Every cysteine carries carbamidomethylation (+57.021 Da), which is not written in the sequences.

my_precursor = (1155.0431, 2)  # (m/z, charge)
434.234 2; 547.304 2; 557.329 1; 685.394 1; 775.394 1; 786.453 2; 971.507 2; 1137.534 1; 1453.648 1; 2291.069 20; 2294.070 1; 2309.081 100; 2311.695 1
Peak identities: {"547.304": "y5", "557.329": "b6", "685.394": "b7", "775.394": "y8", "971.507": "b10"}
Peptide candidates:
1. LTVTAAQTANSCNSDGNGIADTK (confidence 0.60)
Measured neutral mass: 2308.072 Da

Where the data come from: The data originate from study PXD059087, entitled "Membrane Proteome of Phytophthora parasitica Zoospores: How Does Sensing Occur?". The specimen is from Phytophthora nicotianae. The sample: material: zoospore flagella membrane fraction; time: zoospore stage; medium: V8 liquid medium, then 2% water agar for 7 days, zoospores released in water; extract: membrane-enriched (Mem-PER), SDS-PAGE gel band in-gel tryptic digest. The peptides come from proteins digested with trypsin. Run on timsTOF Pro.